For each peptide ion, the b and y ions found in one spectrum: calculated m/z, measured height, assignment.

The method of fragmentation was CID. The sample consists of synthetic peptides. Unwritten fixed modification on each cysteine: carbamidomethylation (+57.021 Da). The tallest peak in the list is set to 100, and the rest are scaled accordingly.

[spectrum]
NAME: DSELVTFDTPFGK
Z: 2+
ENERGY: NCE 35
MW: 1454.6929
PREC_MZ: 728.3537
M/Z	Int.	Ion
332.109	8	b3
445.193	22	b4
448.255	29	y4
544.261	41	b5
549.303	14	y5
627.324	11	y11++
645.309	19	b6
664.330	26	y6
792.377	9	b7
811.398	30	y7
907.404	9	b8
912.446	100	y8
1008.452	25	b9
1011.515	33	y9
1124.599	10	y10
1252.573	5	b11
1253.641	2	y11
1309.595	3	b12

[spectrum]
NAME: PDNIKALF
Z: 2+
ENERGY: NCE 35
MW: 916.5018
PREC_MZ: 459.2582
M/Z	Int.	Ion
166.086	100	y1
213.087	31	b2
239.655	2	y4++
279.170	17	y2
284.658	4	b5++
296.197	2	y5++
320.177	6	b6++
327.130	21	b3
350.207	4	y3
376.719	77	b7++
410.732	8	y7++
440.214	31	b4
478.302	27	y4
568.309	15	b5
591.386	23	y5
639.346	17	b6
705.429	42	y6
752.430	71	b7
820.456	15	y7

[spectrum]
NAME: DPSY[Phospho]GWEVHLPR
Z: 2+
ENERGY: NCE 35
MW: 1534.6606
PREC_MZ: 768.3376
M/Z	Int.	Ion
272.172	9	y2
385.256	7	y3
497.267	2	y8++
522.315	14	y4
543.149	2	b4
600.170	2	b5
618.782	4	y9++
621.383	11	y5
662.298	24	y10++
681.282	1	b11++
710.824	100	y11++
750.426	30	y6
786.249	3	b6
915.292	6	b7
936.505	5	y7
993.526	11	y8
1014.360	7	b8
1151.419	6	b9
1236.556	3	y9
1264.503	11	b10
1323.588	2	y10
1361.556	1	b11

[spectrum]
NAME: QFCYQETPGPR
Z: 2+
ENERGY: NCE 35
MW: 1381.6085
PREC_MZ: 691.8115
M/Z	Int.	Ion
272.172	6	y2
276.134	12	b2
426.246	100	y4
436.165	6	b3
474.233	19	y8++
527.294	62	y5
554.248	25	y9++
599.228	50	b4
627.782	38	y10++
656.336	75	y6
727.287	6	b5
784.395	31	y7
856.329	12	b6
947.458	19	y8
957.377	12	b7
1107.489	25	y9
1208.504	12	b10
1254.557	19	y10

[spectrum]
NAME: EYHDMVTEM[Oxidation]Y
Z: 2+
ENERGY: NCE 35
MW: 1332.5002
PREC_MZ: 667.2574
M/Z	Int.	Ion
329.117	40	y2
430.172	11	b3
438.681	2	b7++
458.159	22	y3
503.203	12	b8++
545.199	6	b4
559.207	100	y4
576.720	94	b9++
602.736	5	y9++
658.275	31	y5
676.240	3	b5
775.308	49	b6
789.316	3	y6
876.356	9	b7
904.343	9	y7
1005.398	46	b8
1152.434	15	b9

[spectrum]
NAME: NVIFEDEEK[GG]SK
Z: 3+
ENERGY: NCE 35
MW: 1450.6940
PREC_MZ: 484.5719
M/Z	Int.	Ion
214.119	8	b2
327.203	2	b3
425.201	1	y6++
476.283	2	y3
563.257	12	y8++
603.314	1	b5
605.325	2	y4
619.799	100	y9++
669.333	3	y10++
978.437	1	y7

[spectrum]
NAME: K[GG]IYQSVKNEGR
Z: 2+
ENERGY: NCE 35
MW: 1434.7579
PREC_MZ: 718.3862
M/Z	Int.	Ion
232.140	17	y2
302.164	1	y5++
356.229	17	b2
361.183	12	y3
475.226	33	y4
519.293	20	b3
538.298	2	b8++
540.775	25	y9++
597.317	5	y10++
602.820	2	b9++
603.321	43	y5
631.330	4	b10++
647.351	14	b4
702.389	28	y6
734.383	3	b5
789.421	48	y7
833.452	19	b6
917.480	34	y8
961.547	7	b7
1075.589	3	b8
1080.543	100	y9
1193.627	3	y10
1204.632	21	b9
1261.654	1	b10

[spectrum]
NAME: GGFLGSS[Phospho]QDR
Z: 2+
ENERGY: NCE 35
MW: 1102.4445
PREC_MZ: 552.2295
M/Z	Int.	Ion
175.119	3	y1
262.119	36	b3
290.146	4	y2
365.132	1	y6++
375.203	28	b4
418.204	4	y3
421.674	22	y7++
432.224	22	b5
495.208	23	y8++
519.256	25	b6
523.719	23	y9++
585.203	10	y4
672.235	17	y5
686.255	2	b7
729.256	100	y6
814.313	2	b8
842.340	16	y7
929.340	5	b9
989.409	1	y8